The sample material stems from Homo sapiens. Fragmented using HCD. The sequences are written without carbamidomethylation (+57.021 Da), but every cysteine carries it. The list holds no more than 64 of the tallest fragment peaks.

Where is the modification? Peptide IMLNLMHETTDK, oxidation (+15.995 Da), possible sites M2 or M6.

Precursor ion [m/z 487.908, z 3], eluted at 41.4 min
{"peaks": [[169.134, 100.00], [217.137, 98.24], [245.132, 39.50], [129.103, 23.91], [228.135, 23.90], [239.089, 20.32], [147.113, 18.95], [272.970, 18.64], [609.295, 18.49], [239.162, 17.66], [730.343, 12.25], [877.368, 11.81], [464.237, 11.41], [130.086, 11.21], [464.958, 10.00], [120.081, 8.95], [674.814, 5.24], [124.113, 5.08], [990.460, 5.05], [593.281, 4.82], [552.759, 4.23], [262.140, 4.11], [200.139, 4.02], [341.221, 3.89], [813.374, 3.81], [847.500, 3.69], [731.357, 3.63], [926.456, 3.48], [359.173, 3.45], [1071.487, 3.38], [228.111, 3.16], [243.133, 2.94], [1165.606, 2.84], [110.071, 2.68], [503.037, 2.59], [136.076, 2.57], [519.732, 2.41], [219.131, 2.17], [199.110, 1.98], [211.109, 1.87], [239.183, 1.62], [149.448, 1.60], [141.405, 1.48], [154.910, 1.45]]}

Agreement with b2+ at 245.132, y10++ at 609.295 and y7+ at 877.368 is found for M6 but not for M2. With the modification at M6, the peptide reads IMLNLM[Oxidation]HETTDK.

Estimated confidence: secure, 99%
Peaks accounted for:
110.071	immonium H
129.103	y1-H2O+
130.086	y1-NH3+
147.113	y1+
200.139	int. LN-CO
217.137	a2+
228.135	int. LN
245.132	b2+
262.140	y2+
341.221	int. LNL
359.173	int. MLN
464.237	y4+
552.759	y9++
593.281	y5+
609.295	y10++
674.814	y11++
730.343	y6+
731.357	parent++
813.374	y7-CH4SO+
877.368	y7+
926.456	y8-CH4SO+
990.460	y8+